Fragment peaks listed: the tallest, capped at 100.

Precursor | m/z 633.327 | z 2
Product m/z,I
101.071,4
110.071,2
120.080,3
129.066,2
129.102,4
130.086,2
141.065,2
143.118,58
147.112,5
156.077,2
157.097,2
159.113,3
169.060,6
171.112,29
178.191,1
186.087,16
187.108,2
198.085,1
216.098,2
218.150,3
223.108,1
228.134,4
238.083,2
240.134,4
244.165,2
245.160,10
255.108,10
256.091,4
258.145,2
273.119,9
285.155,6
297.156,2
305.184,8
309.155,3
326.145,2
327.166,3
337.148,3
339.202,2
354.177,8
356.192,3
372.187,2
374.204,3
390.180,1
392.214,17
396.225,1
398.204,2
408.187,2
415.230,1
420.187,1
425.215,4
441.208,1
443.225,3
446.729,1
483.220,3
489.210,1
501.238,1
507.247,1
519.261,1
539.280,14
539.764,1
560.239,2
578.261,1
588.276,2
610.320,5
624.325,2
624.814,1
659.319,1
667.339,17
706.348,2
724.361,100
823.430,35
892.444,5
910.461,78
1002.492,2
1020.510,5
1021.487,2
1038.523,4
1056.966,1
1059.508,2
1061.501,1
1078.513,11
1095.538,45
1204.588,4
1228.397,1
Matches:
* AVGQSVGGAFSSAK, high, 99%
Formula: C54H88N16O19; Backbone bonds with an ion: 12 of 13; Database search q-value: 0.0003
Marked peaks:
* 101.071 = imm Q
* 120.080 = imm F
* 129.066 = int. GA
* 129.102 = y_1-H2O
* 130.086 = y_1-NH3
* 143.118 = a_2
* 147.112 = y_1
* 157.097 = int. VG
* 159.113 = int. SV-CO
* 171.112 = b_2
* 186.087 = int. GQ
* 187.108 = int. SV
* 198.085 = int. QS-H2O
* 216.098 = int. QS
* 218.150 = y_2
* 228.134 = b_3
* 255.108 = int. GQS-H2O
* 273.119 = int. GQS
* 285.155 = int. VGQ
* 305.184 = y_3
* 356.192 = b_4
* 372.187 = int. VGQS
* 374.204 = y_4-H2O
* 392.214 = y_4
* 415.230 = a_5
* 425.215 = b_5-H2O
* 443.225 = b_5
* 446.729 = y_10-H2O^2+
* 539.280 = y_5
* 539.764 = y_12-NH3^2+
* 610.320 = y_6
* 624.325 = prec-H2O^2+
* 624.814 = prec-NH3^2+
* 667.339 = y_7
* 706.348 = y_8-H2O
* 724.361 = y_8
* 823.430 = y_9
* 892.444 = y_10-H2O
* 910.461 = y_10
* 1020.510 = y_11-H2O
* 1021.487 = y_11-NH3
* 1038.523 = y_11
* 1078.513 = y_12-NH3
* 1095.538 = y_12

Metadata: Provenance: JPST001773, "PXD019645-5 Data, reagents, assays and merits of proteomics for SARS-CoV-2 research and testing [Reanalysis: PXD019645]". The proteins underwent trypsin digestion. MS used: Orbitrap Fusion Lumos.